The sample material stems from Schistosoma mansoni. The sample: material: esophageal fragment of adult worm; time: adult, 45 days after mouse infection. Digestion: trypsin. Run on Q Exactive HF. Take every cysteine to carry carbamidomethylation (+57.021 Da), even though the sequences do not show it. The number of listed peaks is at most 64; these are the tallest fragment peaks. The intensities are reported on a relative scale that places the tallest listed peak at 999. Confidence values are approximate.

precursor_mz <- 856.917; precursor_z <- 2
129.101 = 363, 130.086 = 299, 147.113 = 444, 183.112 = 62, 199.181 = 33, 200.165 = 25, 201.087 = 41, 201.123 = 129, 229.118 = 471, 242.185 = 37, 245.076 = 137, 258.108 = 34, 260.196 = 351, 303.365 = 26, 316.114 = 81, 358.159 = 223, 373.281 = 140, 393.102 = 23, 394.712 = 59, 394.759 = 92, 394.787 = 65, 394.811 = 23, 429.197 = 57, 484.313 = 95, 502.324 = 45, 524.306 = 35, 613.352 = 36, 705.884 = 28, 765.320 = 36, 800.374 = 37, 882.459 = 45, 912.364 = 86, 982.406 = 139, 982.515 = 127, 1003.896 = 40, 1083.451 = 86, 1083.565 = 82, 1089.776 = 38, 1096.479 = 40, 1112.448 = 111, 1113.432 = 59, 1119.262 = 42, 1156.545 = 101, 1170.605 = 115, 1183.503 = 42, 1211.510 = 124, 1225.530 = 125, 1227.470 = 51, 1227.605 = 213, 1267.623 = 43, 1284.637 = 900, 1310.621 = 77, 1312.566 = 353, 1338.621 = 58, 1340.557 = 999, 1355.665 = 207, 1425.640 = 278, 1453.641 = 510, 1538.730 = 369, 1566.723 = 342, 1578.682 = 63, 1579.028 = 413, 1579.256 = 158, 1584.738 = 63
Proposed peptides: unknown
Measured neutral mass: 1711.819 Da